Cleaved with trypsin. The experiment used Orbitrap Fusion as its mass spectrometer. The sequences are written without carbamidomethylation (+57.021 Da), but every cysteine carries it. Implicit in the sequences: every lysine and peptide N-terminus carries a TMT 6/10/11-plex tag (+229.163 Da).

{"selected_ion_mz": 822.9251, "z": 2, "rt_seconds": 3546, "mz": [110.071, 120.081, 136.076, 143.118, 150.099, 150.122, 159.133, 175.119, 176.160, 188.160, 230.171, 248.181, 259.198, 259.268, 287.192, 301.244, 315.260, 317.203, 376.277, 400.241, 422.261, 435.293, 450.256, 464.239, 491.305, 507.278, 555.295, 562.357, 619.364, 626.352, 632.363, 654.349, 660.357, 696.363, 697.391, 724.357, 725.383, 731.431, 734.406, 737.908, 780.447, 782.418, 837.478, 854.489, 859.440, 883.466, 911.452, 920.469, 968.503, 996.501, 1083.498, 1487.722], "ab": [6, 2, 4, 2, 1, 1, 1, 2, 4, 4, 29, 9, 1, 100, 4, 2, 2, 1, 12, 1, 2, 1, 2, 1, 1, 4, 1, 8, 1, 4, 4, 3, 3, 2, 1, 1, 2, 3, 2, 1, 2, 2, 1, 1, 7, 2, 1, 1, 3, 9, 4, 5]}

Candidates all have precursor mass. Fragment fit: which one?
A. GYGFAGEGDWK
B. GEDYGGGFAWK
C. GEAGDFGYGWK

(A)
How many b and y ions does each candidate match? 11 for A, 6 for B and 4 for C.

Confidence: 0.99
Assignments:
mz,ion
120.08,imm(F)
136.08,imm(Y)
230.17,intact tag
259.20,a1
287.19,b1
376.28,y1
422.26,a2
450.26,b2
507.28,b3
562.36,y2
626.35,a4
654.35,b4
660.36,y3-NH3
697.39,a5
725.38,b5
734.41,y4
911.45,b7
920.47,y6
1083.50,b9